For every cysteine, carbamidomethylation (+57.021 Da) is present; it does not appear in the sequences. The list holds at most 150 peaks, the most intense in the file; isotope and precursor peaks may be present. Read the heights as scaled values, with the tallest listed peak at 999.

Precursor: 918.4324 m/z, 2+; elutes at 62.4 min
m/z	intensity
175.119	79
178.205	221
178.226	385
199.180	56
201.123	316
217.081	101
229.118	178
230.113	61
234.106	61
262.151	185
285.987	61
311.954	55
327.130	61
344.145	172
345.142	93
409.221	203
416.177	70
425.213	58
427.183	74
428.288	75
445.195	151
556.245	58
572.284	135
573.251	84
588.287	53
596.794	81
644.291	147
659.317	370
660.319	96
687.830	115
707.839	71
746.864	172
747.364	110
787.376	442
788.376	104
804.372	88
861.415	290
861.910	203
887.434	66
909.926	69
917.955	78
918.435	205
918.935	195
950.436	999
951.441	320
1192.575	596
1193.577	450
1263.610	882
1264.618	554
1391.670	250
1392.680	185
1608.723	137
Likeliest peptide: DIDTQAK(+114.04)YQSYFSR - near certain
Modified residues: a diglycine remnant of ubiquitin on K7
Chemical formula: C80H118N22O28
Share of listed intensity explained: 81%
Bond coverage: 12 of 13
Species: Homo sapiens
Order taken from the database: D1-I2
Annotation:
175.119: y1
201.123: a2
217.081: internal-DT
229.118: b2
230.113: internal-TQ
262.151: y2
327.130: internal-DTQ-H2O
344.145: b3
345.142: internal-DTQ
409.221: y3
416.177: internal-DTQA
427.183: b4-H2O
445.195: b4
572.284: y4
573.251: b5
596.794: y8²⁺
644.291: b6
659.317: y5
660.319: y5 iso1
687.830: y10-NH3²⁺
746.864: y11²⁺
747.364: y11²⁺ iso1
787.376: y6
788.376: y6 iso1
804.372: y12²⁺
909.926: parent-NH3²⁺
918.435: parent²⁺
918.935: parent²⁺ iso1
950.436: y7
951.441: y7 iso1
1192.575: y8
1193.577: y8 iso1
1263.610: y9
1264.618: y9 iso1
1391.670: y10
1392.680: y10 iso1

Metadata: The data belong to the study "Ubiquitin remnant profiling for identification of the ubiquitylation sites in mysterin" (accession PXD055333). The sample is from Homo sapiens. For digestion, trypsin was used. MS2 spectra: HCD, acquired on Orbitrap Fusion Lumos.